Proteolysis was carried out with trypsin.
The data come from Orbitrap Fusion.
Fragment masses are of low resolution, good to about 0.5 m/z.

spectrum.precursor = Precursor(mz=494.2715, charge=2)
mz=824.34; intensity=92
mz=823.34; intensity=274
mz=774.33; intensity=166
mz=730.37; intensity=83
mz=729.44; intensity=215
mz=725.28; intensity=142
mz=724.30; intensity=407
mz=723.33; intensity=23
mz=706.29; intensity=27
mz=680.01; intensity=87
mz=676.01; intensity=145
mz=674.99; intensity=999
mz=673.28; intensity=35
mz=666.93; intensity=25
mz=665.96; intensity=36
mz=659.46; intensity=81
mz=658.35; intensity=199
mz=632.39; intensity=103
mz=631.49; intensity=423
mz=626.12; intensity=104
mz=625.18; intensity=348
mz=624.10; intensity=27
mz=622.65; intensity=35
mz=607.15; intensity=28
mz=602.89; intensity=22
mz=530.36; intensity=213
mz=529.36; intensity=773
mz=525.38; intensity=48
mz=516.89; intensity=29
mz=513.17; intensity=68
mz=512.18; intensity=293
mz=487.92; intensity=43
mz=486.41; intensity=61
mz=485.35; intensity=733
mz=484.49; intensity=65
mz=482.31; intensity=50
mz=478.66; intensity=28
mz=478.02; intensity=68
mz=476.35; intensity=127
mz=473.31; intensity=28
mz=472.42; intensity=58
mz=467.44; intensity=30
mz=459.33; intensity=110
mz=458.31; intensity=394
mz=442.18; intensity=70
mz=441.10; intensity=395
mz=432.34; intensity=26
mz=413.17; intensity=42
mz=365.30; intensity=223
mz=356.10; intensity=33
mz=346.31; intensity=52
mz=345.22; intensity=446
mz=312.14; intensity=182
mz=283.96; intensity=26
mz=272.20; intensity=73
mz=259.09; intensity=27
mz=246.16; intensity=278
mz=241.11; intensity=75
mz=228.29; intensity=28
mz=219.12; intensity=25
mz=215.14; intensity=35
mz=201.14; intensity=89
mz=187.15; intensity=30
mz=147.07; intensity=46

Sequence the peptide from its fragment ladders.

A neutral mass of 986.528 Da follows from the precursor at m/z 494.2715 with charge 2+.

Starting from water plus a proton (19.018), the y series reads from the C-terminus:
y1 147.07: +128.05 = K/Q
y2 246.16: +99.09 = V
y3 345.22: +99.06 = V
y4 458.31: +113.09 = L/I
y5 529.36: +71.05 = A
y6 658.35: +128.99 = E
y7 729.44: +71.09 = A
Taking the last y ion from MH+ leaves 258.10 = tentatively E + E

Partial sequence: {258.10}AEALVV(K/Q). Any L could be I.

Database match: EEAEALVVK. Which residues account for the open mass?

EE accounts for the 258.10 gap (calc. 258.085).
The whole peptide comes to 986.528 Da, against 986.528 measured.

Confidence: 0.99
Peak labels: 529.36 = y5; 485.35 = prec-H2O 2+; 345.22 = y3; 724.30 = b7-H2O; 441.10 = b4-H2O; 458.31 = y4; 625.18 = b6-H2O; 512.18 = b5-H2O; 246.16 = y2; 823.34 = b8-H2O; 365.30 = y7 2+; 729.44 = y7; 530.36 = y5 M+1; 658.35 = y6; 312.14 = b3-H2O; 725.28 = b7-H2O M+1; 459.33 = y4 M+1; 626.12 = b6-H2O M+1; 824.34 = b8-H2O M+1; 730.37 = y7 M+1; 659.46 = y6 M+1; 241.11 = b2-H2O; 442.18 = b4-H2O M+1; 513.17 = b5-H2O M+1; 147.07 = y1; 259.09 = b2